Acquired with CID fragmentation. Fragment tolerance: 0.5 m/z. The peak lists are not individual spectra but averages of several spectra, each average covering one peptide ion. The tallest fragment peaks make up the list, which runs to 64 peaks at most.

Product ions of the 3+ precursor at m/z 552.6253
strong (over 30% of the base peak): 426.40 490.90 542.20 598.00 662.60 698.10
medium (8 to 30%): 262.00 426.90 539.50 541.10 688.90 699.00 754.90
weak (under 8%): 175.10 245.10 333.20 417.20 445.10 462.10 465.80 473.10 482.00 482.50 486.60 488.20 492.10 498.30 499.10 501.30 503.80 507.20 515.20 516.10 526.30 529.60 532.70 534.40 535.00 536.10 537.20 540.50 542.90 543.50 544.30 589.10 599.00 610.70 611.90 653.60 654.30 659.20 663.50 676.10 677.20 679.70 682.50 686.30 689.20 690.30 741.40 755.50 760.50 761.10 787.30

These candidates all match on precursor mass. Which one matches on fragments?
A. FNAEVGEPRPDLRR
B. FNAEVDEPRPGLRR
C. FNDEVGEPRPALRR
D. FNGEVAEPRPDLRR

Option: B; peptide: FNAEVDEPRPGLRR. Ion matches (b and y): 10 for A, 15 for B, 10 for C and 6 for D.

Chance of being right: 99%
Annotated peaks: 175.10 (y1) | 501.30 (y4) | 426.40 (y7(2+)) | 490.90 (y8(2+)) | 662.60 (y11(2+)) | 698.10 (y12(2+)) | 754.90 (y13(2+)) | 262.00 (b2) | 333.20 (b3) | 462.10 (b4) | 539.50 (y9-H2O(2+)) | 688.90 (y12-H2O(2+))